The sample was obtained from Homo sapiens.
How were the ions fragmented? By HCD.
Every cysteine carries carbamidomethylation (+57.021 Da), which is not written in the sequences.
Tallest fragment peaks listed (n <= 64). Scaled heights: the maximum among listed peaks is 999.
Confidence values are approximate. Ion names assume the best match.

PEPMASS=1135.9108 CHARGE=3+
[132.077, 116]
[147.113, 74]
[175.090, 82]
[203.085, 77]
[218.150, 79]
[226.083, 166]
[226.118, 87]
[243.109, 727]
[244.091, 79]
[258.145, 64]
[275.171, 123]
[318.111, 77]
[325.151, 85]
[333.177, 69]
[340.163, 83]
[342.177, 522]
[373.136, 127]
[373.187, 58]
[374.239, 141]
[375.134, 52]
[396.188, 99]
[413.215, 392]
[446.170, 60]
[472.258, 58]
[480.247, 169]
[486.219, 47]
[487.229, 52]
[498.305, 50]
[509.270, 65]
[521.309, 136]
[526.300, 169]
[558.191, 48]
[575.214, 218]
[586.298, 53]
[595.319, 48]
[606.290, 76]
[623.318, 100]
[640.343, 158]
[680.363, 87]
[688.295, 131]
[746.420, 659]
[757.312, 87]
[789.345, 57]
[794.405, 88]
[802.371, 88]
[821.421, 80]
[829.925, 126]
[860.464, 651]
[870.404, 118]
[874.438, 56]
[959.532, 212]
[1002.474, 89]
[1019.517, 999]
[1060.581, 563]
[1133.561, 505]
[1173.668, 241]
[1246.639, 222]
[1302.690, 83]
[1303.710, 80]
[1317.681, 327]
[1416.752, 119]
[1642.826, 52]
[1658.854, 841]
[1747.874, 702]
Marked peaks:
y1: 147.113
y2-NH3: 258.145
y2: 275.171
internal AMD: 318.111
internal NPQ: 340.163
internal DQE: 373.136
internal PQF: 373.187
y3: 374.239
internal MDQ: 375.134
internal AMDQ: 446.170
internal PQFV: 472.258
internal DQEI: 486.219
internal NPQF: 487.229
y4: 521.309
y6: 746.420
b13-NH3 2+: 821.421
y7: 860.464
y15 2+: 874.438
y8: 959.532
y9: 1060.581
y10: 1173.668
b13: 1658.854
y15: 1747.874
Hits:
1) EMLKCIELDERLKAMDQEITVNPQFVQK (highly likely, 90%)
Calculated mass: 3404.7142 Da
Precursor error: -1.1 ppm
From protein: COP9 signalosome complex subunit 3 (COPS3, Q9UNS2)
Observed mass: 3404.711 Da
Order taken from the database: E1-K13, A14-E18, P23-Q24